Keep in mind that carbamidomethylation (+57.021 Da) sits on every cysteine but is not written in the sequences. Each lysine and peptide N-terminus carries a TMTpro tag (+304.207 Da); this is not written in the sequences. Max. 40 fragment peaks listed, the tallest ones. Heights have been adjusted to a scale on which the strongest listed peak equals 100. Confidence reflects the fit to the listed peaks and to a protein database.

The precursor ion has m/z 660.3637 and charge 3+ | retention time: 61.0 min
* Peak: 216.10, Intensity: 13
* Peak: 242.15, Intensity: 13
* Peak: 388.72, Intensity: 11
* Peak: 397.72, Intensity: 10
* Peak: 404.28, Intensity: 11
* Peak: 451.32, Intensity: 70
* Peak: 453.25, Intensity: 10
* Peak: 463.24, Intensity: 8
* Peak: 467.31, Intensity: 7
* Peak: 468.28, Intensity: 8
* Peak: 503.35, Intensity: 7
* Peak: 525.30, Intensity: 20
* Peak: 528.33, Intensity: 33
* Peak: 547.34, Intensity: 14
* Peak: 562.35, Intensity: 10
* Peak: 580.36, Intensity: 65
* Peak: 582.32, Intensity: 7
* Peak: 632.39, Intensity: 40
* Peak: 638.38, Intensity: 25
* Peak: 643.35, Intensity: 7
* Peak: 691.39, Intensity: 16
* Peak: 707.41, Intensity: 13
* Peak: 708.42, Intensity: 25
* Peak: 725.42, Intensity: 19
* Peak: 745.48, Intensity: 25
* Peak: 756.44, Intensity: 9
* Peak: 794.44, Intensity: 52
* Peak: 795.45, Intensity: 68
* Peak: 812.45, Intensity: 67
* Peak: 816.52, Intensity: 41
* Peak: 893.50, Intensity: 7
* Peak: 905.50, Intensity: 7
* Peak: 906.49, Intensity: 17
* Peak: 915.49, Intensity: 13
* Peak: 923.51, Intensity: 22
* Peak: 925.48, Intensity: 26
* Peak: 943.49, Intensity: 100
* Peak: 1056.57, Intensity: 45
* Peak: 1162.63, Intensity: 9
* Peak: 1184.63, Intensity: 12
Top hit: YGISSMIQSQEK (secure)
PTMs: only the fixed ones
Chemical formula: C74[13C]14H145N17[15N]4O27S
Theoretical neutral mass: 1978.0691 Da
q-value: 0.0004
From protein: Aspartate--tRNA ligase, cytoplasmic (Dars1, Q922B2)
Protein's organism: Mus musculus
Measured neutral mass: 1978.069 Da
Order taken from the database: none
Fragment annotation: 451.32 y1 +K, 580.36 y2 +E, 708.42 y3 +Q, 795.45 y4 +S, 923.51 y5 +Q, 468.28 b1 +Y, 525.30 b2 +G, 638.38 b3 +I, 725.42 b4 +S, 812.45 b5 +S, 943.49 b6 +M, 1056.57 b7 +I, 1184.63 b8 +Q, 562.35 y2-H2O, 691.39 y3-NH3, 905.50 y5-H2O, 906.49 y5-NH3, 453.25 y5-H2O++, 707.41 b4-H2O, 794.44 b5-H2O, 925.48 b6-H2O, 915.49 a6, 216.10 internal-QS, 242.15 internal-IQ

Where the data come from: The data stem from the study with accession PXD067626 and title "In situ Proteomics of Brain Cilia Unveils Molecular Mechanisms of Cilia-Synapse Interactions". organism=Mus musculus. Sample details: extract: streptavidin-enriched biotinylated proteins; fraction: fraction 8. Enzymatic digestion was performed using trypsin. The fragmentation method was HCD.